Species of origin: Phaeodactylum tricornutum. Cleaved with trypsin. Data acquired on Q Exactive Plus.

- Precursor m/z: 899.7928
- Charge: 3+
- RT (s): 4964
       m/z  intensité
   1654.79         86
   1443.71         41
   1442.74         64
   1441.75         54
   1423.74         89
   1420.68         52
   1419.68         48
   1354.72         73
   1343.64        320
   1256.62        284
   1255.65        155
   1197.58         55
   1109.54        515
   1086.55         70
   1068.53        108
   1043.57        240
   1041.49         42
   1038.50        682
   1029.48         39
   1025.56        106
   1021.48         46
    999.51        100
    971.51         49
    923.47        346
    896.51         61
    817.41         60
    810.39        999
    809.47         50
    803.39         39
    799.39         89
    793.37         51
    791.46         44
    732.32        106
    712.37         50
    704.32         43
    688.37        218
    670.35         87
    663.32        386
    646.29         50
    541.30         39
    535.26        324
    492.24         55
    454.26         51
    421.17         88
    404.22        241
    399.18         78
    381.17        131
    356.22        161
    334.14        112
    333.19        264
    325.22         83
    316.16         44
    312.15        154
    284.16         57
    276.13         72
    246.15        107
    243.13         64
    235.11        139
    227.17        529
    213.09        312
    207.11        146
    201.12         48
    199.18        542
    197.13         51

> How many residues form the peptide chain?
Peptide length = 24 residues.

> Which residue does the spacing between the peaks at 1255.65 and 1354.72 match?
gap=99.07; residue=valine (V); residue mass=99.07

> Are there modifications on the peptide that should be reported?
Modifications to report: none.

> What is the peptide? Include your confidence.
LLEPVKESFPDVSFADIFQMASAR [99%]

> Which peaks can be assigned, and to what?
int PV: 197.13
a(2): 199.18
int SF-28: 207.11
int PD: 213.09
b(2): 227.17
int SF: 235.11
int LE: 243.13
y(2): 246.15
int FQ: 276.13
int PDV: 312.15
y(3)-17: 316.16
int PVK: 325.22
y(3): 333.19
int FAD: 334.14
b(3): 356.22
int PDVS: 399.18
y(4): 404.22
int SFAD: 421.17
int EPVK: 454.26
int KESF: 492.24
y(5): 535.26
int PVKES: 541.30
y(6)-17: 646.29
y(6): 663.32
int PVKESF: 688.37
b(13)-18(2+): 712.37
b(7)-18: 791.46
y(7)-17: 793.37
b(7): 809.47
y(7): 810.39
b(8): 896.51
y(8): 923.47
y(9)-17: 1021.48
b(9)-18: 1025.56
y(9): 1038.50
b(9): 1043.57
y(10): 1109.54
b(11): 1255.65
y(11): 1256.62
y(12): 1343.64
b(12): 1354.72
b(13)-18: 1423.74
b(13): 1441.75
y(15): 1654.79

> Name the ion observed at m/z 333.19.
For m/z 333.19, the assignment is y(3): the last 3 residues (SAR), charge 1+.

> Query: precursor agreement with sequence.
The expected m/z is 899.7913, making the error +1.7 ppm.

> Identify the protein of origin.
Plant heme peroxidase family profile domain-containing protein (PTTT1_LOCUS40768, A0A8J9TAI0), residues 110 to 133.